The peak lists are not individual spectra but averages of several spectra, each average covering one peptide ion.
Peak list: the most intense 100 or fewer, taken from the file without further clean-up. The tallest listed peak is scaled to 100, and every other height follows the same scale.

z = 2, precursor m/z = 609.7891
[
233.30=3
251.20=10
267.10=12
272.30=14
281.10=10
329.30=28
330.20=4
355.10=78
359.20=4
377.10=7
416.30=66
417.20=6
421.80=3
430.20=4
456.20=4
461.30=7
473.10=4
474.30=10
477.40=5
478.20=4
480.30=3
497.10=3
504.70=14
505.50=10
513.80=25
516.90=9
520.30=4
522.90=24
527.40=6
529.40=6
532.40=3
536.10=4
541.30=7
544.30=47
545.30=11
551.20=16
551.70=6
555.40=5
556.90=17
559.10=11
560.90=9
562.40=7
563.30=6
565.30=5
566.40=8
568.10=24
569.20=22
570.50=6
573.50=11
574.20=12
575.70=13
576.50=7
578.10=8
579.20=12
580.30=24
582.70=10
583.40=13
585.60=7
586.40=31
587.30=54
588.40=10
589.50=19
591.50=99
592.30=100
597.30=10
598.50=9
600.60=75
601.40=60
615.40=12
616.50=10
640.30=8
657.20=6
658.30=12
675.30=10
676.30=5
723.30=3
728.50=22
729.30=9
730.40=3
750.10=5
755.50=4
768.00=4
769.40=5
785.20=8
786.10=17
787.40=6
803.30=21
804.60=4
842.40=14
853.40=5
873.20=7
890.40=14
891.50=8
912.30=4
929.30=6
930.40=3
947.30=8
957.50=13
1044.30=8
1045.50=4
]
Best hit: SSSDNIAQSGPR 99%
Modified residues: none; Elemental formula: C47H79N17O21; Explained intensity: 37%; Bond coverage: 10 of 11; Source protein: RNA polymerase II degradation factor 1 (def1, O43024); Species: Schizosaccharomyces pombe
Assigned peaks:
600.60: prec-H2O²⁺
416.30: y4
587.30: b6-NH3
544.30: y5
586.40: b6-H2O
329.30: y3
522.90: y10²⁺
728.50: y7
803.30: b8
842.40: y8
272.30: y2
890.40: b9
957.50: y9
658.30: b7-NH3
615.40: y6
545.30: y5+i
588.40: b6-NH3+i
474.30: b5-NH3
675.30: b7
891.50: b9+i
566.40: y11²⁺
947.30: b10
377.10: b4
417.20: y4+i
676.30: b7+i
359.20: b4-H2O
473.10: b5-H2O

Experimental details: Organism(s): Schizosaccharomyces pombe. Dissociation method: CID. Fragments were measured at unit resolution, so match them within 0.5 m/z.